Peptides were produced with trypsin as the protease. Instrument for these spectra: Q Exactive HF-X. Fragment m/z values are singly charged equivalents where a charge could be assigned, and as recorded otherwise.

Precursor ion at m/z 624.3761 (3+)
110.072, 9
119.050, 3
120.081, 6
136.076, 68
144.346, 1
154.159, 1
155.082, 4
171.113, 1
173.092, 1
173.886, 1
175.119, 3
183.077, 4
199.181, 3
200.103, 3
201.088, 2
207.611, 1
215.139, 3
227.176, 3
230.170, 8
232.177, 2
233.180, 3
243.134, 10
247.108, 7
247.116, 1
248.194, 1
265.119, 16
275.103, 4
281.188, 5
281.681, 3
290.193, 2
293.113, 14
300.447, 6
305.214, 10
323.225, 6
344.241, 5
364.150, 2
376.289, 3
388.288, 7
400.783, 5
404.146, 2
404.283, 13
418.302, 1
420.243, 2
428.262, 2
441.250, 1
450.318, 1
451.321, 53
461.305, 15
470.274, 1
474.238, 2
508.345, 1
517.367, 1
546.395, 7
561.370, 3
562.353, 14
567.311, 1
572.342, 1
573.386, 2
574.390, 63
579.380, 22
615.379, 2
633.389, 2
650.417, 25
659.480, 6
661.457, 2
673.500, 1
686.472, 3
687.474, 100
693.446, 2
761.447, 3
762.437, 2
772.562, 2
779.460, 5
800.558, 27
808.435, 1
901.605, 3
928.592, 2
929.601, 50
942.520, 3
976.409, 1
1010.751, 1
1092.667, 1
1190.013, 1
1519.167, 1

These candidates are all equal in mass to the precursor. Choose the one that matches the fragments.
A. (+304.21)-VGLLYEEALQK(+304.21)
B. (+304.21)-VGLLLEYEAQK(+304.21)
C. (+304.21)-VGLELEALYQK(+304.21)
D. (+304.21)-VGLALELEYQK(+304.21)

Chosen: B ((+304.21)-VGLLLEYEAQK(+304.21)). Looking at matched b and y ions, we get 7 for A, 13 for B, 7 for C and 6 for D.

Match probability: 99%
Interpreted peaks:
immonium Y 136.076
internal-GL 171.113
internal-EA-CO 173.092
internal-EA-H2O 183.077
internal-LL-CO 199.181
internal-AQ 200.103
internal-EA 201.088
internal-LE-CO 215.139
internal-LL 227.176
internal-LE 243.134
internal-EY-CO 265.119
internal-EY-H2O 275.103
y2-NH3++ 281.681
y2++ 290.193
internal-EY 293.113
cleaved tag 305.214
internal-YEA 364.150
a1 376.289
b1 404.283
y1 451.321
b2 461.305
a3 546.395
y2-H2O 561.370
y2-NH3 562.353
b3 574.390
y2 579.380
y3-NH3 633.389
y3 650.417
a4 659.480
b4 687.474
y4-H2O 761.447
y4-NH3 762.437
a5 772.562
y4 779.460
b5 800.558
a6 901.605
b6 929.601
y5 942.520
b7 1092.667